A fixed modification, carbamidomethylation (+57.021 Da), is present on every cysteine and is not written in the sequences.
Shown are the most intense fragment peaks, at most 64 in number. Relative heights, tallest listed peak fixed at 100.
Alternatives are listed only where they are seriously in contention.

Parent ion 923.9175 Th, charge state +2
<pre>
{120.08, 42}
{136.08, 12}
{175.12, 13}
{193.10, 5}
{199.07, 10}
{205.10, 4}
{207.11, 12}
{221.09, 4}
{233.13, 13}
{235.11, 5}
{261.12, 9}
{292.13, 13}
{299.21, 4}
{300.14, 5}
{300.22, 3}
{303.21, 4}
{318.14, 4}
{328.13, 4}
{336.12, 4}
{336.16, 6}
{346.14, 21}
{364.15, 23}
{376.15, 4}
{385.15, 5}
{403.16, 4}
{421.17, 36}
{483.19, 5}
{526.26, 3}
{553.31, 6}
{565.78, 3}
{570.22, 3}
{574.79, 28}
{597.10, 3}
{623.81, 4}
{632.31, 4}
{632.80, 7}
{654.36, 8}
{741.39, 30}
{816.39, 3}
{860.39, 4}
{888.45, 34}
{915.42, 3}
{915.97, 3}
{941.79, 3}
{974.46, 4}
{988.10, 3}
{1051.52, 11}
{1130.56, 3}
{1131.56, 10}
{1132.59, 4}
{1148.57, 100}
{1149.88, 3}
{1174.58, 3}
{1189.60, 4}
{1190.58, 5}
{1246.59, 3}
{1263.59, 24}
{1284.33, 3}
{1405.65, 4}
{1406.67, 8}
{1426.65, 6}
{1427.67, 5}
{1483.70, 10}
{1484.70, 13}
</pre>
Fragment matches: 120.08 immonium F; 136.08 immonium Y; 175.12 y1; 193.10 GY-CO internal; 199.07 b2-H2O; 205.10 FG internal; 207.11 SF-CO internal; 221.09 GY internal; 233.13 PY-CO internal; 235.11 SF internal; 261.12 PY internal; 292.13 SFG internal; 303.21 y2; 336.16 a3; 346.14 b3-H2O; 364.15 b3; 376.15 YDP internal; 403.16 b4-H2O; 421.17 b4; 483.19 FGYD internal; 526.26 y8(2+); 553.31 y4; 565.78 y9-H2O(2+); 574.79 y9(2+); 632.31 y10(2+); 654.36 y5; 741.39 y6; 888.45 y7; 1051.52 y8; 1130.56 y9-H2O; 1131.56 y9-NH3; 1148.57 y9; 1263.59 y10; 1426.65 y11; 1483.70 y12; 1484.70 y12 isotope
Assignment: (+42.01)-SSFGYDPYFSTSYKR (99%)
Modifications: acetylation on the N-terminus
Formula: C86H115N19O27
Monoisotopic mass: 1845.8210 Da
Mass error: -0.3 ppm
Intensity explained: 83%
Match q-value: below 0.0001
Protein: Neurofilament light polypeptide (Nefl, P08551)
Protein's organism: Mus musculus
Measured neutral mass: 1845.820 Da
Residues the ladder does not order: S1-F3, S12-Y13

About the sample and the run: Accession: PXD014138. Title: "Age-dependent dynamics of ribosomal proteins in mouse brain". Sample species: Mus musculus. Sample details: strain: CD-1 IGS. Digestion was done with trypsin. Acquired on Orbitrap Fusion.